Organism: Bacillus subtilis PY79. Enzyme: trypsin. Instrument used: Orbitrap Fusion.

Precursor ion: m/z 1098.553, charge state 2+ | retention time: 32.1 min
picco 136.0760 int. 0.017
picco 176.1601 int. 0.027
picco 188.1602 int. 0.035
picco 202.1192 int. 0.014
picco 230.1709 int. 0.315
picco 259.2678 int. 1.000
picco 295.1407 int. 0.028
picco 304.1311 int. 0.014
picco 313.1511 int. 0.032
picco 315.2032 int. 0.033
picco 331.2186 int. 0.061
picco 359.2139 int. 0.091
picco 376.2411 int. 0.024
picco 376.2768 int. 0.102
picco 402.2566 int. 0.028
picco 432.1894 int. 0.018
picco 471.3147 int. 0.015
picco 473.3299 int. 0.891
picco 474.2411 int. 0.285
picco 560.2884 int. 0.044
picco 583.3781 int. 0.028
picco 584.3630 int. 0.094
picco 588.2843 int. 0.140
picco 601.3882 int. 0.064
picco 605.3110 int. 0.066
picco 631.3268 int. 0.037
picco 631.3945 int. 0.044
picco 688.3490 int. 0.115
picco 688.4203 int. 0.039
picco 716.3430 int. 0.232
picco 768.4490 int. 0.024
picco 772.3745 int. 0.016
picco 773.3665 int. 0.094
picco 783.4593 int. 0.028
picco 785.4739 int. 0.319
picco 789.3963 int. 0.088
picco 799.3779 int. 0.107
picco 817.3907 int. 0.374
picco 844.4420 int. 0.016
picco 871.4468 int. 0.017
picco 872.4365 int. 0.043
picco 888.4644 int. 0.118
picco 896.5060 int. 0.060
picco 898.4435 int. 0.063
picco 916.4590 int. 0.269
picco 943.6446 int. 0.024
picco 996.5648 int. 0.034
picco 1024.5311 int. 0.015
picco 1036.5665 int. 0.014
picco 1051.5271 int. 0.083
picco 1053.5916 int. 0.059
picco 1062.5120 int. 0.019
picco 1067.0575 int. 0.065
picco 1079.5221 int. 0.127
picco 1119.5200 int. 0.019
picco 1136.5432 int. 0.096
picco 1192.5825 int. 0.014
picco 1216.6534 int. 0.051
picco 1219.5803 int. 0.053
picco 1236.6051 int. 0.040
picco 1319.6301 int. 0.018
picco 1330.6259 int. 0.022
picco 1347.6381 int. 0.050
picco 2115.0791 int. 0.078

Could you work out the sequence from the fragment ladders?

The precursor at m/z 1098.553, charge 2+, has a neutral mass of 2195.091 Da.

y ladder, read from the C-terminal end, beginning with water plus a proton (19.018):
y1 376.2768: +357.2590 = K(+229.16)
y2 473.3299: +97.0531 = P
y3 601.3882: +128.0583 = Q
y4 688.4203: +87.0321 = S
y5 785.4739: +97.0536 = P
Between the last y ion and the whole peptide (MH+): 1410.62 = a gap, not read here

b series, read from the N-terminus, starting from a proton (1.007):
b1 359.2139: +358.2066 = E with the terminal +229.16
b2 474.2411: +115.0272 = D
b3 588.2843: +114.0432 = N
b4 716.3430: +128.0587 = Q
b5 817.3907: +101.0477 = T
b6 916.4590: +99.0683 = V
b7 1079.5221: +163.0631 = Y
b8 1136.5432: +57.0211 = G

Given the precursor mass, the b ion at 1136.5432 and the y ion at 785.4739 break bonds that are 275.09 apart: a gap that fits M(+15.99) + Q (order open)

Together the steps give [+229.1629]-EDNQTVYG[275.09]PSQPK[+229.1629], with each open stretch written as its mass.

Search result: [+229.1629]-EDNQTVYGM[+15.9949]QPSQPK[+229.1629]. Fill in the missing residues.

275.09: M[+15.9949]Q, 275.094 by calculation
Peptide mass: 2195.093 Da (calculated).

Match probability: 0.99
Peak identities:
136.08,imm. Y
230.17,cleaved tag
295.14,int QPS-H2O
313.15,int QPS
331.22,a1
359.21,b1
376.28,y1
473.33,y2
474.24,b2
560.29,a3
583.38,y3-H2O
584.36,y3-NH3
588.28,b3
601.39,y3
688.35,a4
688.42,y4
716.34,b4
768.45,y5-NH3
785.47,y5
789.40,a5
799.38,b5-H2O
817.39,b5
888.46,a6
896.51,y6-NH3
898.44,b6-H2O
916.46,b6
996.56,y7-CH4SO
1051.53,a7
1053.59,y8-CH4SO
1079.52,b7
1119.52,b8-NH3
1136.54,b8
1216.65,y9-CH4SO
1219.58,b9-CH4SO
1347.64,b10-CH4SO